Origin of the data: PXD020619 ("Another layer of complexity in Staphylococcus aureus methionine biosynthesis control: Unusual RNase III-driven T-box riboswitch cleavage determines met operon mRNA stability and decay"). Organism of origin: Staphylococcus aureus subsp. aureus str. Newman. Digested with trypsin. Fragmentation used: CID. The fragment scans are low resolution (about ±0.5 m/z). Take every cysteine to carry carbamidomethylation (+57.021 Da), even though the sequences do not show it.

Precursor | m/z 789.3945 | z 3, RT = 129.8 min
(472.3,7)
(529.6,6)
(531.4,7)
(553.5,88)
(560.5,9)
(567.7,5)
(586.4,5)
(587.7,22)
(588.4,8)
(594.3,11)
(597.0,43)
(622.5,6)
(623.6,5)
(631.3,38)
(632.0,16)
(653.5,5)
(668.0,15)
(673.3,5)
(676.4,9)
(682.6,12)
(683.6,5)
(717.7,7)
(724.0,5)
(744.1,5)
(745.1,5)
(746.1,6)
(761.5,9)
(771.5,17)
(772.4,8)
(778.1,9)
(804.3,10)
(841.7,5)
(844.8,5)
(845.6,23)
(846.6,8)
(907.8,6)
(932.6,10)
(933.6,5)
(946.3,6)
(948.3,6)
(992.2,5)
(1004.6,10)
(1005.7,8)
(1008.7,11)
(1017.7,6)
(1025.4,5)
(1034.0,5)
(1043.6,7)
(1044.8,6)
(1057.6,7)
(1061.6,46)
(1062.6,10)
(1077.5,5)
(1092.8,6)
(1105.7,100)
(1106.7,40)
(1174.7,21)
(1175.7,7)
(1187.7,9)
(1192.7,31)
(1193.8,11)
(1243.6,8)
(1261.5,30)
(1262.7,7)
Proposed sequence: LDAGDGFQGAEISPYYDSLLVK(+8)
Confidence: firm
Mass error: +2.0 ppm
Share of listed intensity explained: 67%
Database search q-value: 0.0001
Taxon: Staphylococcus aureus
Order not shown by the fragments: L1-D5, G6-F7, G9-A10, S18-K22
Ions assigned: 1105.7 [y9] | 553.5 [y9^2+] | 1061.6 [b11] | 597.0 [y10^2+] | 631.3 [b13^2+] | 1192.7 [y10] | 1261.5 [b13] | 845.6 [y7] | 587.7 [b12^2+] | 1174.7 [b12 or y10-H2O] | 682.6 [y6] | 1008.7 [y8] | 1193.8 [y10 isotope] | 1062.6 [b11 isotope] | 804.3 [b8] | 932.6 [b10] | 676.4 [b7] | 761.5 [b15^2+] | 846.6 [y7 isotope] | 1243.6 [b13-H2O] | 1262.7 [b13 isotope] | 1043.6 [b11-H2O] | 531.4 [b11^2+] | 472.3 [b5] | 948.3 [y17^2+] | 933.6 [b10 isotope] | 653.5 [y11^2+] | 567.7 [y5] | 683.6 [y6 isotope]